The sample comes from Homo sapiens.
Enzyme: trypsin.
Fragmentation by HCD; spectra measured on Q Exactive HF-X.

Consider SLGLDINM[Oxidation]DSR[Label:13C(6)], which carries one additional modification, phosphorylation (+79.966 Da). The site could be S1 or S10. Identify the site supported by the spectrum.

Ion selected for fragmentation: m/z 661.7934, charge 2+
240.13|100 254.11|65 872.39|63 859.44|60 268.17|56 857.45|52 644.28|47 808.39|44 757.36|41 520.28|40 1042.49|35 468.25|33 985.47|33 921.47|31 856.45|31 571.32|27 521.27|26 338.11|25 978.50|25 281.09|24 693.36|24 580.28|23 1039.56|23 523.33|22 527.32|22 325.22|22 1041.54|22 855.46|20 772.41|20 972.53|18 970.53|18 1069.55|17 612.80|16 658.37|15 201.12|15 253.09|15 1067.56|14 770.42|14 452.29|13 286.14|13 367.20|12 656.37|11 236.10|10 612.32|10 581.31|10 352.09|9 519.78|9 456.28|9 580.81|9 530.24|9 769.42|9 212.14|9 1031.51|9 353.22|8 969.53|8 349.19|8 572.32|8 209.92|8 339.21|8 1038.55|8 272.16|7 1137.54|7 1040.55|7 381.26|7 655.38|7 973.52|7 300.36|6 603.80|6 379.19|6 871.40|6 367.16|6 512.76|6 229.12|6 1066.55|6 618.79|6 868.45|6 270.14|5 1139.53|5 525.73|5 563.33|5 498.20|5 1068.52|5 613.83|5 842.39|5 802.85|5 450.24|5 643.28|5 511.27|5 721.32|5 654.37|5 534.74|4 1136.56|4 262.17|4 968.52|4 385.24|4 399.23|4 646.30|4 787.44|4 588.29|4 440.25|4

S[Phospho]LGLDINM[Oxidation]DSR[Label:13C(6)], with S1 as the site. Localization to S1 is in line with y2 at 268.17, y5 at 644.28 and y7 at 872.39; localization to S10 is not.

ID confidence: confident
What each peak is: y2 = 268.17; y4 = 530.24; y5 = 644.28; y6 = 757.36; y6^2 = 379.19; y7 = 872.39; y8 = 985.47; y9 = 1042.49; b2 = 281.09; b3 = 338.11; y5-CH4SO = 580.28; y6-CH4SO = 693.36; y7-CH4SO = 808.39; y8-CH4SO = 921.47; y9-CH4SO = 978.50; b3-H3PO4 = 240.13; b4-H3PO4 = 353.22; b5-H3PO4 = 468.25; a2 = 253.09; prec-H3PO4^2 = 612.80; int GLD = 286.14; int LGLD = 399.23